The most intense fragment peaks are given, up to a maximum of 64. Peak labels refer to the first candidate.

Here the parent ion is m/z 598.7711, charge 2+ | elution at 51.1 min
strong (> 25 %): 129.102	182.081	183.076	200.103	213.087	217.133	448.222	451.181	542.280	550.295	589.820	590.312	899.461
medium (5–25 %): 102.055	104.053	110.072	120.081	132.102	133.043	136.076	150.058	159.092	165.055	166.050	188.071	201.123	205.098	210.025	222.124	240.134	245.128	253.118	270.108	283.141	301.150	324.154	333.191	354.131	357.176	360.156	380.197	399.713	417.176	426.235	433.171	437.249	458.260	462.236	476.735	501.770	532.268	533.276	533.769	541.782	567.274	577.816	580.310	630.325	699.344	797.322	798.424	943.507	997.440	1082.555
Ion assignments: y_1 +W at 205.098, y_2 +K at 333.191, y_3 +E at 462.236, y_4 +A at 533.276, y_5 +P at 630.325, y_6 +S[Phospho] at 797.322, y_8 +TV at 997.440, b_2 +AQ at 200.103, b_3 +T at 301.150, y_6-H3PO4 at 699.344, y_7-H3PO4 at 798.424, y_7-H3PO4++ at 399.713, y_8-H3PO4 at 899.461, b_2-NH3 at 183.076, b_3-H2O at 283.141, int(PAEK) at 426.235, immonium E at 102.055, immonium W at 159.092
Proposed peptides:
#1 AQTVS[Phospho]PAEKW - very strong
Formula: C50H78N13O19P
Calculated monoisotopic mass: 1195.5275 Da
Error: +0.2 ppm
Bonds covered: 8 of 9
Protein match: Fascin (FSCN1, Q16658)
Location: 123-132
Organism: Homo sapiens
Measured neutral mass: 1195.528 Da
Residues the ladder does not order: A1-Q2

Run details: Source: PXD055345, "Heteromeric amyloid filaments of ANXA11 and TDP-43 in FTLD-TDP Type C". Sample: Homo sapiens. Conditions of this sample: material: prefrontal cortex, sarkosyl-insoluble filament extract; clinical group: FTLD-TDP type C; extract: sarkosyl-insoluble, chymotrypsin digest; fraction: 1. Cleavage enzyme: chymotrypsin. Fragmentation by HCD; spectra measured on Q Exactive Plus.